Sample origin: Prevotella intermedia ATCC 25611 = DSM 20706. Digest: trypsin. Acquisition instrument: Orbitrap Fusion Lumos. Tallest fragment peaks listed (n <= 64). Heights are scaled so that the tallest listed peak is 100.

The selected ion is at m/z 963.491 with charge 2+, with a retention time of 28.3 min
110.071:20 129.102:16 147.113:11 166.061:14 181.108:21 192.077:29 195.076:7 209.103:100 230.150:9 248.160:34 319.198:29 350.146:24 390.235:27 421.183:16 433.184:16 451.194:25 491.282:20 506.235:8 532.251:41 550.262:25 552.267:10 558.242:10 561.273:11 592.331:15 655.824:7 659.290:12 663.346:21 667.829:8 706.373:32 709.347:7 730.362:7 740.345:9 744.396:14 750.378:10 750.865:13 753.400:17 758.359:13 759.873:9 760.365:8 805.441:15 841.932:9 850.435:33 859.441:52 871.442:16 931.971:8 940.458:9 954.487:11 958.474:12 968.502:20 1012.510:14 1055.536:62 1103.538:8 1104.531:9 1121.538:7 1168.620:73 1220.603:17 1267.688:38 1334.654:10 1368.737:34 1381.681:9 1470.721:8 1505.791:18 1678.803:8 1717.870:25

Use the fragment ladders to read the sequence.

The precursor has m/z 963.491 and charge 2+, which gives a neutral mass of 1924.967 Da.

With water plus a proton (19.018) as the starting point, the y ladder from the C-terminus reads:
y1 147.113: +128.095 = K
y2 248.160: +101.047 = T
y3 319.198: +71.038 = A
y4 390.235: +71.037 = A
y5 491.282: +101.047 = T
y6 592.331: +101.049 = T
y7 706.373: +114.042 = N
y8 805.441: +99.068 = V
y9 968.502: +163.061 = Y
y10 1055.536: +87.034 = S
y11 1168.620: +113.084 = L/I
y12 1267.688: +99.068 = V
y13 1368.737: +101.049 = T
y14 1505.791: +137.054 = H
y16 1717.870: +212.079 = maybe D + P; order not shown
MH+ exceeds the last y ion by 208.10, corresponding to maybe A + H; order not shown

b-ion ladder, read starting at the N-terminus, from a single proton (1.007):
b2 209.103: +208.096 = maybe A + H; order not shown
b4 421.183: +212.080 = maybe D + P; order not shown
b5 558.242: +137.059 = H
b6 659.290: +101.048 = T
b7 758.359: +99.069 = V
b8 871.442: +113.083 = L/I
b9 958.474: +87.032 = S
b10 1121.538: +163.064 = Y
b11 1220.603: +99.065 = V
b12 1334.654: +114.051 = N

Sequence with mass gaps: <208.096><212.080>HTVLSYVNTTAATK. Each L may be isoleucine.

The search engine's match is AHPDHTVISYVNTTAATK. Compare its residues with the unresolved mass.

Gap 208.096 -> AH (208.096)
Gap 212.080 -> PD (212.080)
Whole peptide: calculated 1924.964 Da, measured 1924.967.

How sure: 0.99
Peak labels: imm(H) (110.071) | y1-H2O (129.102) | y1 (147.113) | a2 (181.108) | b2 (209.103) | y2-H2O (230.150) | y2 (248.160) | y3 (319.198) | int HPD (350.146) | y4 (390.235) | b4 (421.183) | int PDHT (451.194) | y5 (491.282) | int PDHTV (550.262) | b10-H2O 2+ (552.267) | b5 (558.242) | b10 2+ (561.273) | y6 (592.331) | b6 (659.290) | int PDHTVI (663.346) | b12 2+ (667.829) | y7 (706.373) | b13-H2O 2+ (709.347) | a7 (730.362) | b7-H2O (740.345) | y14-H2O 2+ (744.396) | y14 2+ (753.400) | b7 (758.359) | b14-H2O 2+ (759.873) | b14-NH3 2+ (760.365) | y8 (805.441) | y16-H2O 2+ (850.435) | y16 2+ (859.441) | b8 (871.442) | b9-H2O (940.458) | precursor-H2O 2+ (954.487) | b9 (958.474) | y9 (968.502) | y10 (1055.536) | b10 (1121.538) | y11 (1168.620) | b11 (1220.603) | y12 (1267.688) | b12 (1334.654) | y13 (1368.737) | y14 (1505.791) | y16 (1717.870)